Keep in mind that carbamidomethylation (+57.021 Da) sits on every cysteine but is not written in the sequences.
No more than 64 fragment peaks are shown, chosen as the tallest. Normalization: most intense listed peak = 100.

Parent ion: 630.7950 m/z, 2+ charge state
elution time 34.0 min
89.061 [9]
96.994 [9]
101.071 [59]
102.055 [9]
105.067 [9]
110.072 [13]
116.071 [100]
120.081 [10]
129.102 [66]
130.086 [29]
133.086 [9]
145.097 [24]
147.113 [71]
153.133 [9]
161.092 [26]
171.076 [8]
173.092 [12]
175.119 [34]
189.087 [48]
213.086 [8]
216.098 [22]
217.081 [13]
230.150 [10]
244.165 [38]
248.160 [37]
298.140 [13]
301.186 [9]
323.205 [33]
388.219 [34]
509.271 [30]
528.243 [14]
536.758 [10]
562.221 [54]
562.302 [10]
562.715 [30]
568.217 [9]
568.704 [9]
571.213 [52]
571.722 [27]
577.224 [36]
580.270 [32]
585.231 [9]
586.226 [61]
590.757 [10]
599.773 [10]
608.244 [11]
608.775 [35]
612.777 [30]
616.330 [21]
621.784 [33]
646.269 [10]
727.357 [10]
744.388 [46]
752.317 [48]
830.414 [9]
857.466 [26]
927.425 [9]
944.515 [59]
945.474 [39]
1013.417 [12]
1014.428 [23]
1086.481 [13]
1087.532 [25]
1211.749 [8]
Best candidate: TSQNALDFNTK plus a sodium ion in place of a proton (+21.982 Da), site not determined (confidence 0.90)
Protein's organism: Mus musculus
Explained peaks:
147.11 y1
248.16 y2
509.27 y4
536.76 y9++
580.27 y10++
189.09 b2
752.32 b7
129.10 y1-H2O
130.09 y1-NH3
230.15 y2-H2O
927.43 y8-NH3
528.24 y9-NH3++
171.08 b2-H2O
161.09 a2
621.78 precursor-H2O++
101.07 immonium Q
120.08 immonium F

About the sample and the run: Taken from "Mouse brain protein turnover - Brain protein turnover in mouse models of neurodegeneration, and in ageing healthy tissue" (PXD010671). The sample was prepared from Mus musculus. Recorded for this sample: medium: heavy lysine (13C6-lysine) diet. The digestion used trypsin. Precursors were fragmented using HCD; instrument: Q Exactive.